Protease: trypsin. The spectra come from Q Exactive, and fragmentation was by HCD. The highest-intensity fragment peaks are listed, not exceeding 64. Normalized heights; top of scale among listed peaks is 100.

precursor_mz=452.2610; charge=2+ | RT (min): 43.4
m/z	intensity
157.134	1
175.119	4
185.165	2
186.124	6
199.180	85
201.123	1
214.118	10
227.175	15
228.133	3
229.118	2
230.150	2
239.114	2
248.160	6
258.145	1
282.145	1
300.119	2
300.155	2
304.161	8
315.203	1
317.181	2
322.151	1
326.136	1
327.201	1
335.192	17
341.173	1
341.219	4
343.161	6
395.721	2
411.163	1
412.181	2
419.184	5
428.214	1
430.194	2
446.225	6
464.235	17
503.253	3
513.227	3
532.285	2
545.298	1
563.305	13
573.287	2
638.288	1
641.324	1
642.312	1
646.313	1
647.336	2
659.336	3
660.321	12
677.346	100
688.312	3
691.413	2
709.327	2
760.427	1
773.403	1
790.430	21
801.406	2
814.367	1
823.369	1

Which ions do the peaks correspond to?
186.124 (NV-CO internal), 199.180 (a2), 201.123 (VE-CO internal), 214.118 (NV internal), 227.175 (b2), 228.133 (IN internal), 229.118 (VE internal), 230.150 (y2-H2O), 248.160 (y2), 317.181 (y3-H2O), 327.201 (INV internal), 335.192 (y3), 341.219 (b3), 343.161 (NVE internal), 395.721 (y7(2+)), 430.194 (NVES internal), 446.225 (y4-H2O), 464.235 (y4), 545.298 (y5-H2O), 563.305 (y5), 659.336 (y6-H2O), 660.321 (y6-NH3), 677.346 (y6), 773.403 (y7-NH3), 790.430 (y7)

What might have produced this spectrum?
LINVESTK, secure

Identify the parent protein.
DUF302 domain-containing protein (aq_598, O66857), residues 5 to 12.